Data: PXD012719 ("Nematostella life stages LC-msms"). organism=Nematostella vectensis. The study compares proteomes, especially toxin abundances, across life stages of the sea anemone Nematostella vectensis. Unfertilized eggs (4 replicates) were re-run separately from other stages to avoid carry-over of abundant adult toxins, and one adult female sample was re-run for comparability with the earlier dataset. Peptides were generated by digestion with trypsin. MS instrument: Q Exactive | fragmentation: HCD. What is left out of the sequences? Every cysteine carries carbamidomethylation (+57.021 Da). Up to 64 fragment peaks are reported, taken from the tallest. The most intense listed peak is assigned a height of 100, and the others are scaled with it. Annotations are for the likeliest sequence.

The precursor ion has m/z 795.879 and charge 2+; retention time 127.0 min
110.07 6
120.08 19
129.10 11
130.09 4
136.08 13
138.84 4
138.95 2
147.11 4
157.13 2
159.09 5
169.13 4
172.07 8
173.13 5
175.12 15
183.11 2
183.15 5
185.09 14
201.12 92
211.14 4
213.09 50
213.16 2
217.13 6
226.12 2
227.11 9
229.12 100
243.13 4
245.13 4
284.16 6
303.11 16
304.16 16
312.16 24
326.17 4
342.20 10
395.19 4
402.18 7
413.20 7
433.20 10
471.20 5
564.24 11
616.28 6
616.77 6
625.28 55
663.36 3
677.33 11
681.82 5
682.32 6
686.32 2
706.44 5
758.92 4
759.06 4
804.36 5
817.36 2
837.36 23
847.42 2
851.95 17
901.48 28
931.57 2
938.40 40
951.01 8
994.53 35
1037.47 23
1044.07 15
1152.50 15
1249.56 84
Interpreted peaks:
- y(1), 175.12
- internal-LP-28, 183.15
- internal-PD-28, 185.09
- a(2), 201.12
- internal-LP, 211.14
- internal-PD, 213.09
- b(2), 229.12
- internal-LM, 245.13
- y(2), 304.16
- internal-PDV, 312.16
- internal-LPD, 326.17
- b(3), 342.20
- internal-PDVT, 413.20
- y(3), 433.20
- y(4), 564.24
- y(10)-18^2, 616.28
- y(10)-17^2, 616.77
- y(10)^2, 625.28
- y(5), 677.33
- y(11)^2, 681.82
- y(11)^2 iso1, 682.32
- internal-PDVTCL, 686.32
- y(6), 837.36
- y(7), 938.40
- y(8), 1037.47
- y(9), 1152.50
- y(10), 1249.56
First choice: DLLPDVTCLMEER (0.99)
Molecular formula: C66H111N17O24S2; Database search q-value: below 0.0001; Neutral mass: 1589.743 Da; Residues the ladder does not order: D1-L2